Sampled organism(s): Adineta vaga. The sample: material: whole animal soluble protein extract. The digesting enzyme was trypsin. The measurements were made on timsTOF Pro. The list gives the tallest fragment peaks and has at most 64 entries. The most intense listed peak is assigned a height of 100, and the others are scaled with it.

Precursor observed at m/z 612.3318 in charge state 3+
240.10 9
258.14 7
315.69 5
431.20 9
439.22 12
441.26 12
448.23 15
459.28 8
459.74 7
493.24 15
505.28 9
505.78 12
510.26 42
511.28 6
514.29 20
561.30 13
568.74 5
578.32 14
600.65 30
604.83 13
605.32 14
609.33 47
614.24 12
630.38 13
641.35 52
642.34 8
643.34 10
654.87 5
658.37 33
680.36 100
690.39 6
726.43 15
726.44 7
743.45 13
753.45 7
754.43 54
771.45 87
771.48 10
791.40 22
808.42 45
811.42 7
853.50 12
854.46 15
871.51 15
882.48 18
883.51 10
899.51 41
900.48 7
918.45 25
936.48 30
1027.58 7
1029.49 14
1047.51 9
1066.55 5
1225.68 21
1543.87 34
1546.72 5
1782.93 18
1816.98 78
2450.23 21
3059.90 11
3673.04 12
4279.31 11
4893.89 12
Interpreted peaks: 439.22: y3 +YEK | 510.26: y4 +A | 609.33: y5 +V | 680.36: y6 +A | 808.42: y7 +Q | 936.48: y8 +Q | 1543.87: y13 | 448.23: b3 +QYR | 658.37: b5 +PL | 771.45: b6 +L | 899.51: b7 +Q | 1027.58: b8 +Q | 514.29: b8(2+) | 578.32: b9(2+) +Q | 258.14: y2-18 | 791.40: y7-17 | 459.74: y8-18(2+) | 1047.51: y9-17 | 431.20: b3-17 | 641.35: b5-17 | 753.45: b6-18 | 754.43: b6-17 | 882.48: b7-17 | 441.26: b7-18(2+) | 505.28: b8-18(2+) | 604.83: b10-18(2+) | 605.32: b10-17(2+)
Assignment: QYRPLLQQQAVAYEK - 99%
Modified residues: none
Monoisotopic mass: 1833.9737 Da
Explained intensity: 60%
Backbone bonds with an ion: 10 of 14
Observed mass: 1833.974 Da